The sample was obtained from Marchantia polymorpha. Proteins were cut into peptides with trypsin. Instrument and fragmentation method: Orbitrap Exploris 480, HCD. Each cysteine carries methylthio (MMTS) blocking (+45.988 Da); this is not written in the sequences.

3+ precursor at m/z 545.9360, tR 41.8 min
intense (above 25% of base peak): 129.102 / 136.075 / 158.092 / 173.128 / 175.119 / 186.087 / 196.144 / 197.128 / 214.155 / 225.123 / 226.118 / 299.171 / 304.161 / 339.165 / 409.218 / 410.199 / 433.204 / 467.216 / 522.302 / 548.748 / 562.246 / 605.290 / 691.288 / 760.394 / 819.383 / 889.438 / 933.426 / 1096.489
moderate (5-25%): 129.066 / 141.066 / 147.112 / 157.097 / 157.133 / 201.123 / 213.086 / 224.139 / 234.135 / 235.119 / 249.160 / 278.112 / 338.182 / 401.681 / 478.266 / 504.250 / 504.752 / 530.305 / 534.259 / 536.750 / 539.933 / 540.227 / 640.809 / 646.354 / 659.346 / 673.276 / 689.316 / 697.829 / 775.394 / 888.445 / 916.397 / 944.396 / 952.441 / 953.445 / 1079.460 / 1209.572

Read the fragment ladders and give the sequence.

Precursor: m/z 545.9360; charge: 3+; neutral mass: 1634.786 Da.

With water plus a proton (19.018) as the starting point, the y ladder from the C-terminus reads:
y1 175.119: +156.101 = R
y2 304.161: +129.042 = E
y3 433.204: +129.043 = E
y4 562.246: +129.042 = E
y5 691.288: +129.042 = E
y6 819.383: +128.095 = K
y7 933.426: +114.043 = N
y8 1096.489: +163.063 = Y
y9 1209.572: +113.083 = L/I
Subtract the last y ion from the whole peptide (MH+): 426.22 = a gap (residues unknown)

From these steps alone: [426.22]LYNKEEEER. Each L may be isoleucine.

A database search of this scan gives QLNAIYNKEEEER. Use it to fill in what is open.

- QLNA: calculated 426.223, observed 426.22
The whole peptide comes to 1634.790 Da, against 1634.786 measured.

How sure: 0.99
Annotation:
y1	175.119
y2	304.161
y3	433.204
y4	562.246
y5	691.288
y6	819.383
y6^2	410.199
y7	933.426
y7^2	467.216
y8	1096.489
y8^2	548.748
y9	1209.572
y9^2	605.290
y10^2	640.809
y11^2	697.829
y1-NH3	158.092
y5-H2O	673.276
y6-NH3^2	401.681
y7-NH3	916.397
y8-NH3	1079.460
y11-NH3^2	689.316
b2-H2O	224.139
b2-NH3	225.123
b3-H2O	338.182
b3-NH3	339.165
b4-H2O	409.218
b5-H2O	522.302
a2	214.155
parent-H2O^3	539.933
internal-NA	186.087
internal-YN	278.112
internal-LNA	299.171
imm Y	136.075